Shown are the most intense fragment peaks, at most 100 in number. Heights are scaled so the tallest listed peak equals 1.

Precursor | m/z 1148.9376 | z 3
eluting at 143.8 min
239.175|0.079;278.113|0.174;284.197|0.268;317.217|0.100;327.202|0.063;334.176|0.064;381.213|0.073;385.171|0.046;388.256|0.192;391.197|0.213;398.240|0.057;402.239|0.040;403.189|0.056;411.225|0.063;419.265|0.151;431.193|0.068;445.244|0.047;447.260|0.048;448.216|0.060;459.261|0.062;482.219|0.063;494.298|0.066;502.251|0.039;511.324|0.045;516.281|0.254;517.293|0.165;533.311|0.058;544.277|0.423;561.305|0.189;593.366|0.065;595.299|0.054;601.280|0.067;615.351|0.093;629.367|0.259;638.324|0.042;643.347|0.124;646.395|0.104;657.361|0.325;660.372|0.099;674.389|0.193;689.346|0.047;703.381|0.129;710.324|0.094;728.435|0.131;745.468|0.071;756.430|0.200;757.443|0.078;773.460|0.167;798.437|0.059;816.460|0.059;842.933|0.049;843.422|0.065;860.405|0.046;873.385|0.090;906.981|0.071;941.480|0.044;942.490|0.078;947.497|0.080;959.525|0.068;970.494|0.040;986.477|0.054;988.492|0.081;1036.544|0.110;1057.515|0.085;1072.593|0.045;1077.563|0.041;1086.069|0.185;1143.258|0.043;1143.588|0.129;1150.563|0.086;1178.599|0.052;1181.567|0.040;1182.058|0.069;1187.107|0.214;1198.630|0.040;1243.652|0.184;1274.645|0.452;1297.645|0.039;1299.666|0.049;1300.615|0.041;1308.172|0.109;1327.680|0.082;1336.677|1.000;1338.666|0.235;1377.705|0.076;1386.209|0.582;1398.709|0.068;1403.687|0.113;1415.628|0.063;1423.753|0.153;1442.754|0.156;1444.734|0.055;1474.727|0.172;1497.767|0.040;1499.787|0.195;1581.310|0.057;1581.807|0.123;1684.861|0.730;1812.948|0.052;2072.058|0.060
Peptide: LGLYNLVGEISDVGTTKPIAEPTEMLWEAGIK (0.99)
Formula: C156H250N36O49S; Theoretical neutral mass: 3443.7898 Da; Mass error: +0.3 ppm; Bonds covered: 22 of 31; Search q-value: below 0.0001; Source protein: Amidohydrolase 3 domain-containing protein (NEMVEDRAFT_v1g237634, A7T0L2); Measured neutral mass: 3443.791 Da; Order not fixed by the main ion series: L1-L3, G14-T16, P18-I19, P22-E24, G30-K32
Fragment ions:
int(YN) 278.113
b3 284.197
y3 317.217
int(NLV) 327.202
int(GLY) 334.176
y4 388.256
int(LYN) 391.197
int(PIAE) 411.225
a4 419.265
b4 447.260
int(GLYN) 448.216
y5 517.293
a5 533.311
b5-NH3 544.277
b5 561.305
a6 646.395
b6-NH3 657.361
b6 674.389
y6 703.381
b7-NH3 756.430
b7 773.460
y7-H2O 798.437
y7 816.460
y15 2+ 842.933
y16 2+ 906.981
b9-NH3 942.490
y8 947.497
b9 959.525
y19 2+ 1036.544
b10 1072.593
b21-NH3 2+ 1077.563
b21 2+ 1086.069
p-NH3 3+ 1143.258
y21 2+ 1143.588
y22-NH3 2+ 1178.599
y22 2+ 1187.107
y23 2+ 1243.652
b12 1274.645
y24-NH3 2+ 1299.666
y24 2+ 1308.172
y25-H2O 2+ 1327.680
y25 2+ 1336.677
y26-NH3 2+ 1377.705
y26 2+ 1386.209
y12 1403.687
y27 2+ 1442.754
y13 1474.727
y28 2+ 1499.787
y29 2+ 1581.310
y29 2+ M+1 1581.807
y15 1684.861
y16 1812.948
y19 2072.058

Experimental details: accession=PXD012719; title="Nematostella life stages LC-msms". Sample organism: Nematostella vectensis. Protease for the digest: trypsin. Setup: Q Exactive, HCD.